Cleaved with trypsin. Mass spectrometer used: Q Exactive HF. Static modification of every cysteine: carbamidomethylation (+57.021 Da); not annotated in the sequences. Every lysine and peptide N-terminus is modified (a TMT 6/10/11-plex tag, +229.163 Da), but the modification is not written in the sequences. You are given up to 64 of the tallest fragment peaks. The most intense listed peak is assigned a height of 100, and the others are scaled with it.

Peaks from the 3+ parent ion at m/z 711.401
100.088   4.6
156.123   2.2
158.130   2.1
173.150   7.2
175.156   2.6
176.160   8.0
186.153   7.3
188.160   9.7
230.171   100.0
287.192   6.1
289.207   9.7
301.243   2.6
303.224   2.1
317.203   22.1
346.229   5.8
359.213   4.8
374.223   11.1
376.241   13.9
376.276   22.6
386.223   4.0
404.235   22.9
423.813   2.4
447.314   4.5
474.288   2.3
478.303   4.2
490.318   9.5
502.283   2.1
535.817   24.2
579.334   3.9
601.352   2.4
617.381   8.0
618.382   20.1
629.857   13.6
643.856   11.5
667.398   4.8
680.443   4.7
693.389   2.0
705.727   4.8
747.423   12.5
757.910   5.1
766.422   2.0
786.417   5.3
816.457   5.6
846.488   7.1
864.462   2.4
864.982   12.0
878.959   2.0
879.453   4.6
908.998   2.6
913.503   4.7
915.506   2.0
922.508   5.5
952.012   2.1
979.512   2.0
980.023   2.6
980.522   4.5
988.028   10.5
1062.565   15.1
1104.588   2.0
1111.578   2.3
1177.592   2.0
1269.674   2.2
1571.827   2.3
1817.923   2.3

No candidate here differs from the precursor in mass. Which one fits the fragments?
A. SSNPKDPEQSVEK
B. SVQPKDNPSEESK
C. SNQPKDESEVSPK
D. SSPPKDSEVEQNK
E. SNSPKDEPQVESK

D, that is, SSPPKDSEVEQNK. Number of matched b and y ions: 5 for A, 3 for B, 3 for C, 18 for D and 3 for E.

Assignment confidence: 0.99
Matched peaks: y1 = 376.276; y2 = 490.318; y3 = 618.382; y4 = 747.423; y5 = 846.488; y7 = 1062.565; y8 = 1177.592; y10^2 = 816.457; y11^2 = 864.982; b1 = 317.203; b2 = 404.235; b5^2 = 478.303; b6^2 = 535.817; b7^2 = 579.334; b8^2 = 643.856; b9^2 = 693.389; b10^2 = 757.910; b12^2 = 878.959; y3-NH3 = 601.352; b2-H2O = 386.223; b8-NH3 = 1269.674; a1 = 289.207; a2 = 376.241; parent-NH3^3 = 705.727; internal PPKD = 667.398; internal PKDSE = 786.417; whole tag = 230.171